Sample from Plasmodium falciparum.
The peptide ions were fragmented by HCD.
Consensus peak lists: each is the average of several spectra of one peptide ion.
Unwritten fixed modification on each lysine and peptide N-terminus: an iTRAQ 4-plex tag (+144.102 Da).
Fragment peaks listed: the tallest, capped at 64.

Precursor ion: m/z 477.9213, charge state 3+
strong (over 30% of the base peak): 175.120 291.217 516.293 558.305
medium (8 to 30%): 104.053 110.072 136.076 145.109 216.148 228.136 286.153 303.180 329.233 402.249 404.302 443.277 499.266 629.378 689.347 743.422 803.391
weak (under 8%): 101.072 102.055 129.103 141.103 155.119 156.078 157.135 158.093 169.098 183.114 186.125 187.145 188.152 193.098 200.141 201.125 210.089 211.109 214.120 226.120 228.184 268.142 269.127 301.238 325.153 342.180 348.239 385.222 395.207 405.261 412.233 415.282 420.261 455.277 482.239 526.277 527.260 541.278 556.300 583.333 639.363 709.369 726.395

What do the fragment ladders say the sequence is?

Precursor (3+) at m/z 477.9213: neutral mass 1430.742 Da.

y series, C-terminal end first, starting from the mass of water plus a proton (19.018):
y1 175.120: +156.102 = R
y2 303.180: +128.060 = Q
y3 402.249: +99.069 = V
y4 516.293: +114.044 = N
y5 629.378: +113.085 = L/I
y6 743.422: +114.044 = N
MH+ - last y ion: 688.33 = residues left unassigned

b ions: N-terminus first, starting mass one proton (1.007):
b1 216.148: +215.141 = A with the terminal +144.10
b2 329.233: +113.085 = L/I
b3 443.277: +114.044 = N
b4 558.305: +115.028 = D
b5 689.347: +131.042 = M
b6 803.391: +114.044 = N

The matching peptide is ALNDMNINVQR; 1430.742 Da is its calculated mass. Telling L from I takes more than these masses.

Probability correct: 99%
Marked peaks:
175.120	y1
303.180	y2
402.249	y3
516.293	y4
629.378	y5
743.422	y6
216.148	b1
329.233	b2
443.277	b3
558.305	b4
689.347	b5
803.391	b6
158.093	y1-17
286.153	y2-17
385.222	y3-17
499.266	y4-17
726.395	y6-17
541.278	b4-17
188.152	a1
301.238	a2
415.282	a3
186.125	NV-28 internal
200.141	LN-28 internal
214.120	NV internal
228.136	LN internal
342.180	NIN internal
101.072	immonium Q
104.053	immonium M
145.109	intact tag